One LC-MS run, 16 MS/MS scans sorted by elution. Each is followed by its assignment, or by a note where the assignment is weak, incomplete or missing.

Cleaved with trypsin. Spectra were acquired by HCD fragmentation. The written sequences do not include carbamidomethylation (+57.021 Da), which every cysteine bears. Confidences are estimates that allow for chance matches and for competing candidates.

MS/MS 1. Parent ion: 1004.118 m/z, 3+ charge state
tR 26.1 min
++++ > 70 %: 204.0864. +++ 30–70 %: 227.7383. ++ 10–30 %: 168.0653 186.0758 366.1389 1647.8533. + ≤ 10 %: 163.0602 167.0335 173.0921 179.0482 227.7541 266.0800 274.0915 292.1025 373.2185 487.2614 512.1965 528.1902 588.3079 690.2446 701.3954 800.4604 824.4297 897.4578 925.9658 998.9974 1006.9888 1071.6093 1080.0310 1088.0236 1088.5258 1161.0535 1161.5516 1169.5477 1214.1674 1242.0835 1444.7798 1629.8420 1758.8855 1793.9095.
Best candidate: ANSTGTLVITNPTR with an N-glycan of about 1566 Da, composition not settled
Chance of being right: 0.90
Could also be: none
Assignments:
373.22,y3
487.26,y4
588.31,y5
701.40,y6
800.46,y7
1071.61,y10
168.07,HexNAc-2H2O oxonium
186.08,HexNAc-H2O oxonium
204.09,HexNAc oxonium
366.14,HexHexNAc oxonium
512.20,HexHexNAcFuc oxonium
528.19,Hex2HexNAc oxonium
824.43,Y1(2+)
897.46,Y1+Fuc(2+)
925.97,Y2(2+)
999.00,Y2+Fuc(2+)
1006.99,Y3(2+)
1088.02,Y4(2+)
1444.78,Y0
1647.85,Y1
1793.91,Y1+Fuc
1088.53,Y4(2+) iso1

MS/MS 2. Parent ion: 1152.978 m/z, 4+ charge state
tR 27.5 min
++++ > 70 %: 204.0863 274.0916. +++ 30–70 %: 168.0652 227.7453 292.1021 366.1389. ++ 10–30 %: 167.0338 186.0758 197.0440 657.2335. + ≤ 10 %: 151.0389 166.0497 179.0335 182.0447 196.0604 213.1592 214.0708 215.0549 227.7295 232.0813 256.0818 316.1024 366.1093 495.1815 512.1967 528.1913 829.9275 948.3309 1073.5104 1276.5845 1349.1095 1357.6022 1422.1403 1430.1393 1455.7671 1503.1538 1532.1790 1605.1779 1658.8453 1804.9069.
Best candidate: no reliable match

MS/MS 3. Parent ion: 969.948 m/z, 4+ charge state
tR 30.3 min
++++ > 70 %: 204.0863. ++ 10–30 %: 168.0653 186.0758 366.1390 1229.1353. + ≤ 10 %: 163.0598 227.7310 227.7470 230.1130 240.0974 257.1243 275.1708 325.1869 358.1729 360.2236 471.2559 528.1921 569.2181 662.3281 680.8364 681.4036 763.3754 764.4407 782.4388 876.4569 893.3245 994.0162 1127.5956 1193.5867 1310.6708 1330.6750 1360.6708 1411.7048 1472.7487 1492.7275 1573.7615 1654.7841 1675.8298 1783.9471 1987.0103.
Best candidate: ITQQPLTPASQVN(HexNAc4Hex5)LTCQVQK
Chance of being right: 0.90
Could also be: none
Explained intensity: 86%
Residues whose order the peaks leave open: I1-Q4, P5-T7, P8-N13, C16-V18, Q19-K20
Assignments:
275.17,y2
662.33,y5
763.38,y6
876.46,y7
1472.75,y13
1783.95,y16
471.26,b4
782.44,b7
325.19,b3-18
168.07,HexNAc-2H2O oxonium
186.08,HexNAc-H2O oxonium
204.09,HexNAc oxonium
366.14,HexHexNAc oxonium
528.19,Hex2HexNAc oxonium
1127.60,Y0(2+)
1229.14,Y1(2+)
1330.68,Y2(2+)
1411.70,Y3(2+)
1492.73,Y4(2+)
1573.76,Y5(2+)
230.11,int TQ
257.12,int QQ
358.17,int TQQ

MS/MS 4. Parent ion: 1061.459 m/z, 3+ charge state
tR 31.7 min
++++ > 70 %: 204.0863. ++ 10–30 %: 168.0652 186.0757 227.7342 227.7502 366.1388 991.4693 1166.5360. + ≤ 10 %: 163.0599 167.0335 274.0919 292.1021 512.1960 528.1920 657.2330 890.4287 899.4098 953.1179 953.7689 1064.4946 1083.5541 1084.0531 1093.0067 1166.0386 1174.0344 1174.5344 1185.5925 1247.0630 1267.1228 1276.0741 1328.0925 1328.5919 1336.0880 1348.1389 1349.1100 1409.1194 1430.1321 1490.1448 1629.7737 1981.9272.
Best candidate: no reliable match

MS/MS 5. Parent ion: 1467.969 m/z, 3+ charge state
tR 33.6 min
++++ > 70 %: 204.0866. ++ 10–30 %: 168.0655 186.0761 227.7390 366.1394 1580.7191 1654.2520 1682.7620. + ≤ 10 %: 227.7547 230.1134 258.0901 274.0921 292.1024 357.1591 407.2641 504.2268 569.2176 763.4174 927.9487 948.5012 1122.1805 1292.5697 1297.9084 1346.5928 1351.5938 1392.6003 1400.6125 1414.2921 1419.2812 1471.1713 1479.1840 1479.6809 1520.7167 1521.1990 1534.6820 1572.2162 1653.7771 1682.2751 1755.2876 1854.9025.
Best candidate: unknown

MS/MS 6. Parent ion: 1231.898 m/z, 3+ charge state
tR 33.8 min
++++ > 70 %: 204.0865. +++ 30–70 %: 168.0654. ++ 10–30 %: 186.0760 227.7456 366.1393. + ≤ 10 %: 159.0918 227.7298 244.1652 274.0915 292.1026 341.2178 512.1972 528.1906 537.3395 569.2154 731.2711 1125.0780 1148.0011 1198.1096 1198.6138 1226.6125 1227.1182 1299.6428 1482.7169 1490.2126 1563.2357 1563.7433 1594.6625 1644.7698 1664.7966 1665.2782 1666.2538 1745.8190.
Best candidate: unidentified

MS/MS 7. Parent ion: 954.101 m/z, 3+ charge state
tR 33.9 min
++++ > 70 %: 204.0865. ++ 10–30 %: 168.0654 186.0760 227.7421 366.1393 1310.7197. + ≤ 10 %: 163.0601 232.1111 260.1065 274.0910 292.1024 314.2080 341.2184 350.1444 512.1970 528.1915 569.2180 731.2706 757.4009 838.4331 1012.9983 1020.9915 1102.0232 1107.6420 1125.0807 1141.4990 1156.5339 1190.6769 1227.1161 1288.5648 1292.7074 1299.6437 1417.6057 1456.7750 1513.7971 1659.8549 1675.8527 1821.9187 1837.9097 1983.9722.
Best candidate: unknown

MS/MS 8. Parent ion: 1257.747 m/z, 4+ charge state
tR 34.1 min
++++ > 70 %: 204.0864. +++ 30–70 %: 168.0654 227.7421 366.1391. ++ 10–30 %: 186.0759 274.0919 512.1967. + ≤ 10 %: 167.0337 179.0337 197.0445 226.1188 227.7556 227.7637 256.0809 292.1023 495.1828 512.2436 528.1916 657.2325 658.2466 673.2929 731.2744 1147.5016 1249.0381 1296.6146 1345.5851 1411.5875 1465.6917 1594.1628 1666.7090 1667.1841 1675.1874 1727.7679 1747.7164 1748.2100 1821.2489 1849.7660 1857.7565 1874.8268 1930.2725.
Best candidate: no confident match

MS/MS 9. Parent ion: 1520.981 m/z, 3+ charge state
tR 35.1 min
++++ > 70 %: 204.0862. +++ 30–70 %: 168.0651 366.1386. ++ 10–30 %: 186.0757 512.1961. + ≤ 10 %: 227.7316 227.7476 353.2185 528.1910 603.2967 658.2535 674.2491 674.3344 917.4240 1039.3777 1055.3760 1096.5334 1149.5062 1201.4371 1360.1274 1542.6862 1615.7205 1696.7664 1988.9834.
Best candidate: AVISLLNETMNEAPEETK, glycosylated (about 2571 Da of glycan, composition uncertain), taking the precursor as the M+1 isotope peak
Chance of being right: 0.90
Could also be: none
Assignments:
603.30,y5
674.33,y6
917.42,y8
1149.51,y10
353.22,b4-18
168.07,HexNAc-2H2O oxonium
186.08,HexNAc-H2O oxonium
204.09,HexNAc oxonium
366.14,HexHexNAc oxonium
512.20,HexHexNAcFuc oxonium
528.19,Hex2HexNAc oxonium
1096.53,Y1(2+)
1360.13,Y4(2+)
1988.98,Y0

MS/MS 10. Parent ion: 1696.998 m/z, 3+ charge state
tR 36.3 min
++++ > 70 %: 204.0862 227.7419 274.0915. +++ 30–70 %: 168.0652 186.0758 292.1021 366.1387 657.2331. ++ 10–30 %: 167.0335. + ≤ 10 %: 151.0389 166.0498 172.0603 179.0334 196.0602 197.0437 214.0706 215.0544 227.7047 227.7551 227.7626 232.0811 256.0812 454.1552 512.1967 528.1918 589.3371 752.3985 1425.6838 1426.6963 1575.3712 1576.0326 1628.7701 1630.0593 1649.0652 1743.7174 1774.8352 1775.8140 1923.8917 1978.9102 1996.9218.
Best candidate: no confident match

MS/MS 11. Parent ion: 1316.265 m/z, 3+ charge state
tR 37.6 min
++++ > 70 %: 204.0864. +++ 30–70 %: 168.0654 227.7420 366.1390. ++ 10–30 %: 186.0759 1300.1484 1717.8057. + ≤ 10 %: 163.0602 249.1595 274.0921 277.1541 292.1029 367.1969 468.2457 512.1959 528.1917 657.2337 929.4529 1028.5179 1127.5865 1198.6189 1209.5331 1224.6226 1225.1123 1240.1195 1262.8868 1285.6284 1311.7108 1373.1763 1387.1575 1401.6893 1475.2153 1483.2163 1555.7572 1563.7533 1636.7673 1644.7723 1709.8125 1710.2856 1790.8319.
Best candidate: YIITWDHVVALSNESTVTGYK plus an N-glycan near 1550 Da; its composition is open, taking the precursor as the M+1 isotope peak
Chance of being right: 0.90
Could also be: none
Assignments:
367.20,y3
468.25,y4
277.15,b2
929.45,b7
1028.52,b8
1127.59,b9
1198.62,b10
1311.71,b11
249.16,a2
168.07,HexNAc-2H2O oxonium
186.08,HexNAc-H2O oxonium
204.09,HexNAc oxonium
366.14,HexHexNAc oxonium
512.20,HexHexNAcFuc oxonium
528.19,Hex2HexNAc oxonium
1300.15,Y1(2+)
1373.18,Y1+Fuc(2+)
1401.69,Y2(2+)
1563.75,Y4(2+)
1644.77,Y5(2+)

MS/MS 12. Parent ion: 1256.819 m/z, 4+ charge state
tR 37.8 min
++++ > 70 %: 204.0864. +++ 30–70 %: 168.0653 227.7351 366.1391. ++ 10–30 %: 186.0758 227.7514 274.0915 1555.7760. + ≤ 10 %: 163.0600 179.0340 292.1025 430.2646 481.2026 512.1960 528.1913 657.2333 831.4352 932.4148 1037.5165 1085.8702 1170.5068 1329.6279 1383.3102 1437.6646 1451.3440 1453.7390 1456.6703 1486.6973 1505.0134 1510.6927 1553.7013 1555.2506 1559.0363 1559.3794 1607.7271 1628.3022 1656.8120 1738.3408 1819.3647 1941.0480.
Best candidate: no peptide assigned

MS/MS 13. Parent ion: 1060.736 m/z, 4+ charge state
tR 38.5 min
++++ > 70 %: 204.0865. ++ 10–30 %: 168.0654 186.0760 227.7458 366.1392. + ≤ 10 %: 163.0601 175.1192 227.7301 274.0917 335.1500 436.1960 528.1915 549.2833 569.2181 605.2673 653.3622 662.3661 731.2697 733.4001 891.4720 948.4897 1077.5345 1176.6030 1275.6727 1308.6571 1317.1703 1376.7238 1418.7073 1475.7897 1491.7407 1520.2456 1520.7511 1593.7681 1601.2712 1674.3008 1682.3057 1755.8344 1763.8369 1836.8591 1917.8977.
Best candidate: GSQGQFPLTQN(HexNAc4Hex4Fuc1)VTVVEGGTAILTCR
Chance of being right: 0.90
Could also be: none
Explained intensity: 80%
Residues whose order the peaks leave open: G1-F6, P7-N11, G18-T19
Assignments:
175.12,y1
335.15,y2
436.20,y3
549.28,y4
662.37,y5
733.40,y6
891.47,y8
948.49,y9
1077.53,y10
1176.60,y11
1275.67,y12
1376.72,y13
1475.79,y14
605.27,b6
168.07,HexNAc-2H2O oxonium
186.08,HexNAc-H2O oxonium
204.09,HexNAc oxonium
366.14,HexHexNAc oxonium
528.19,Hex2HexNAc oxonium
1317.17,Y0(2+)
1418.71,Y1(2+)
1491.74,Y1+Fuc(2+)
1520.25,Y2(2+)
1601.27,Y3(2+)
1682.31,Y4(2+)
653.36,int PLTQNV

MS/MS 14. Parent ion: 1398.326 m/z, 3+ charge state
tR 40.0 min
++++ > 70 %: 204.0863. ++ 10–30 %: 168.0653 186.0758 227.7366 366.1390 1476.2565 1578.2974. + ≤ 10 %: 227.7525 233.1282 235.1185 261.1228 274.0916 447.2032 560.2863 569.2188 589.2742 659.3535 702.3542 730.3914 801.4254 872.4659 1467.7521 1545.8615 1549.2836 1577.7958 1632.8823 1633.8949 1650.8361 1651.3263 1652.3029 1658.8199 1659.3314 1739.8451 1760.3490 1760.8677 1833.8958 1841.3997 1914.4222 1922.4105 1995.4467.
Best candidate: AAPYWIVAPHNLVLSPGENGTLICR plus an N-glycan near 1445 Da; its composition is open
Chance of being right: 0.90
Could also be: none
Assignments:
589.27,b5
702.35,b6
801.43,b7
872.47,b8
1545.86,b14
1632.88,b15
168.07,HexNAc-2H2O oxonium
186.08,HexNAc-H2O oxonium
204.09,HexNAc oxonium
366.14,HexHexNAc oxonium
1476.26,Y1(2+)
1549.28,Y1+Fuc(2+)
1577.80,Y2(2+)
1650.84,Y2+Fuc(2+)
1658.82,Y3(2+)
1739.85,Y4(2+)
233.13,int PY-28
235.12,int PH
261.12,int PY
447.20,int PYW
560.29,int PYWI
659.35,int PYWIV
730.39,int PYWIVA
1578.30,Y2(2+) iso1
1633.89,b15 iso1
1651.33,Y2+Fuc(2+) iso1
1659.33,Y3(2+) iso1

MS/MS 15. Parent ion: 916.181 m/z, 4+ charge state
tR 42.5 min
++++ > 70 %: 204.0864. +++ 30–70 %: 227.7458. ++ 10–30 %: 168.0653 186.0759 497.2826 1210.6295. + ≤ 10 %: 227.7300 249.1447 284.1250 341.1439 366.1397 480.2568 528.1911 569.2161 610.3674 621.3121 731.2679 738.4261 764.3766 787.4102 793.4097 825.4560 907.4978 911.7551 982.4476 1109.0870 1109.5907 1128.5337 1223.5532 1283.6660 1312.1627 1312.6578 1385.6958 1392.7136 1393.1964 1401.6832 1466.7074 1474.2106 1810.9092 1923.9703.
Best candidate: IGPGEPLELLCN(HexNAc4Hex3Fuc1)VSGALPPAGR
Chance of being right: 0.90
Could also be: none
Explained intensity: 72%
Residues whose order the peaks leave open: I1-E8, L9-V13, G15-A16, P18-R22
Assignments:
497.28,y5
249.14,y5(2+)
610.37,y6
738.43,y8
825.46,y9
793.41,b8
1392.71,b13
480.26,y5-17
907.50,y10-17
168.07,HexNAc-2H2O oxonium
186.08,HexNAc-H2O oxonium
204.09,HexNAc oxonium
366.14,HexHexNAc oxonium
528.19,Hex2HexNAc oxonium
1109.09,Y0(2+)
1210.63,Y1(2+)
1283.67,Y1+Fuc(2+)
1312.16,Y2(2+)
1393.20,Y3(2+)
1474.21,Y4(2+)
284.13,int PGE
341.14,int GPGE
1109.59,Y0(2+) iso1
1312.66,Y2(2+) iso1

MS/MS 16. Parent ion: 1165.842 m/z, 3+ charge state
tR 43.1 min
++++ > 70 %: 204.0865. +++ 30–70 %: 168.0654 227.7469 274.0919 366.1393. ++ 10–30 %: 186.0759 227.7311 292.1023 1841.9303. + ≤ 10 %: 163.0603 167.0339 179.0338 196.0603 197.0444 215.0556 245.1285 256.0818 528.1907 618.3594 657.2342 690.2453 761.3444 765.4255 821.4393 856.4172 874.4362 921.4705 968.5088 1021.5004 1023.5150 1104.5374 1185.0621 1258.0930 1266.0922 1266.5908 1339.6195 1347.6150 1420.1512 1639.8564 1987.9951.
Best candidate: MTQESALIFPFLN(HexNAc3Hex5Fuc1NeuAc1)K
Chance of being right: 0.90
Could also be: none
Explained intensity: 74%
Residues whose order the peaks leave open: M1-L7, P10-K14
Assignments:
618.36,y5
765.43,y6
761.34,b7
874.44,b8
1021.50,b9
856.42,b8-18
168.07,HexNAc-2H2O oxonium
186.08,HexNAc-H2O oxonium
204.09,HexNAc oxonium
274.09,NeuAc-H2O oxonium
292.10,NeuAc oxonium
366.14,HexHexNAc oxonium
528.19,Hex2HexNAc oxonium
657.23,HexHexNAcNeuAc oxonium
921.47,Y1(2+)
1185.06,Y4(2+)
1266.09,Y5(2+)
1841.93,Y1
1988.00,Y1+Fuc
245.13,int FP
1266.59,Y5(2+) iso1